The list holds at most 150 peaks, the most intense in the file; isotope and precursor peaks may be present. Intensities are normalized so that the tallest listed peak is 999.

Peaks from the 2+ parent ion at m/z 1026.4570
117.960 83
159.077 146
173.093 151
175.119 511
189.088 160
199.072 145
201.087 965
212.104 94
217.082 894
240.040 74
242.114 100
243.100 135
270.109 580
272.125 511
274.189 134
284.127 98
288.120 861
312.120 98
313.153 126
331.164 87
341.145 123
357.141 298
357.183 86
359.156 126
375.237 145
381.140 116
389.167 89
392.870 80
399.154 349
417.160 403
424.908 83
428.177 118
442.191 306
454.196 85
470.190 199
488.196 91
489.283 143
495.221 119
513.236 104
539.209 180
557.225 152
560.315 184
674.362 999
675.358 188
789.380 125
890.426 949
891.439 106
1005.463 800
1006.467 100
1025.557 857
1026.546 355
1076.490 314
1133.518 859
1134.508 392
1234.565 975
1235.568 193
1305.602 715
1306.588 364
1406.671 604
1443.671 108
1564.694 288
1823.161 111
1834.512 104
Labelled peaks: 175.119: y1, 274.189: y2, 375.237: y3, 489.283: y4, 560.315: y5, 674.362: y6, 789.380: y7, 890.426: y8, 1005.463: y9, 1076.490: y10, 1133.518: y11, 1234.565: y12, 1305.602: y13, 1406.671: y14, 1564.694: y16, 217.082: b2, 288.120: b3, 417.160: b4, 488.196: b5, 199.072: b2-H2O, 270.109: b3-H2O, 399.154: b4-H2O, 470.190: b5-H2O, 557.225: b6-H2O, 189.088: a2, 389.167: a4, 159.077: int. AS, 173.093: int. AT, 201.087: int. EA, 272.125: int. AEA, 331.164: int. ASAT, 359.156: int. AEAS, 1006.467: y9 isotope, 1235.568: y12 isotope
Best hit: SEAEASATATGADTDNANTVR 99%
Mods: none | Chemical formula: C79H130N26O38 | Mass error: -2.2 ppm | Intensity explained: 73% | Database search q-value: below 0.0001 | Protein match: AMP-activated protein kinase glycogen-binding domain-containing protein (NCU06247, Q7SBR0) | Protein positions: 1248-1268 | Measured neutral mass: 2050.899 Da | Residues whose order the peaks leave open: S1-E2, S6-A7

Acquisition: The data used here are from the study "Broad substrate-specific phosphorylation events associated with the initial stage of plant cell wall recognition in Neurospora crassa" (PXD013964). Source organism: Neurospora crassa. The sample: strain: FGSC 2489; genotype: wild type; medium: Vogel's salts, pre-grown on 2% sucrose; treatment: cellobiose; dose: 0.5%; time: 2 minute. Proteins were cut into peptides with trypsin. Instrument for these spectra: Q Exactive.